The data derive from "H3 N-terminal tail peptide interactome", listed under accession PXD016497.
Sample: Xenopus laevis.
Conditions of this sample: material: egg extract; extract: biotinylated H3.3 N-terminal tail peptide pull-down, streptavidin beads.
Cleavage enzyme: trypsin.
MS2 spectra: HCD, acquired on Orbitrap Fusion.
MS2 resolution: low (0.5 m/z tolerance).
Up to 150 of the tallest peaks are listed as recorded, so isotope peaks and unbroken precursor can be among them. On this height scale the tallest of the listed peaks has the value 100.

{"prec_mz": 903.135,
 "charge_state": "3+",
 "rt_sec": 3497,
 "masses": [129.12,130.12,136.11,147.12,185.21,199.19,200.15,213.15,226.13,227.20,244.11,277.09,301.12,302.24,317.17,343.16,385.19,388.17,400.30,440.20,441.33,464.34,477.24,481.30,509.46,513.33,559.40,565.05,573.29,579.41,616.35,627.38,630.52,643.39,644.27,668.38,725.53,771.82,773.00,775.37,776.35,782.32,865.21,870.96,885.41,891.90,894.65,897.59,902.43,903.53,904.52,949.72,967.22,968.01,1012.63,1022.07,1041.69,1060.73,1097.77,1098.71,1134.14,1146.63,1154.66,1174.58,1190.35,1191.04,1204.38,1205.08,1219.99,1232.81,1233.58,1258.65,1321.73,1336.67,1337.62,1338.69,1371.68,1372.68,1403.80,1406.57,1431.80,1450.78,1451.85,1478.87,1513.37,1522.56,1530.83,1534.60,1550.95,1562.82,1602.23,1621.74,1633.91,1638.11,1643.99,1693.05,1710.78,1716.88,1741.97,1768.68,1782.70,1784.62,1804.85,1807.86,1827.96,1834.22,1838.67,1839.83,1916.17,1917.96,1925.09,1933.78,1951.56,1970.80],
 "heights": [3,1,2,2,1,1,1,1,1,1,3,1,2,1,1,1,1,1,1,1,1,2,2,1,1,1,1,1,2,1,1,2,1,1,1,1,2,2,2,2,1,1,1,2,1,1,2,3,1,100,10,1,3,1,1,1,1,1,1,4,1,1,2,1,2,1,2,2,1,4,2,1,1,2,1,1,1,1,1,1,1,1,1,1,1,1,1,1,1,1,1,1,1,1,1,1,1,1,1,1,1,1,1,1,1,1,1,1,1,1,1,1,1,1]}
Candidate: LRDFQDGQGQLIYYERPDLVGPK (99%)
Modified residues: none
Molecular formula: C122H187N33O37
Calculated mass: 2706.3766 Da
Intensity explained: 19%
Bonds covered: 14 of 22
Protein's organism: Xenopus laevis
Order not fixed by the main ion series: L1-R2, F4-D6, G7-G9, Y14-E15, R16-D18
Labelled peaks:
b21 2+	1232.81
y1-H2O	129.12
y17 2+	967.22
y2	244.11
y3	301.12
b20 2+	1204.38
b6	775.37
immonium Y	136.11
b19 2+	1154.66
y11	1336.67
b10 2+	573.29
y1	147.12
y11 13C	1337.62
b6 13C	776.35
y2-H2O	226.13
y5	513.33
y8 2+	441.33
y13 2+	782.32
b11	1258.65
y4	400.30
b9 2+	509.46
b5-NH3	643.39
y21 2+	1219.99
b3	385.19
b6 2+	388.17
b12	1371.68
y12-H2O	1431.80
y13	1562.82
b13	1534.60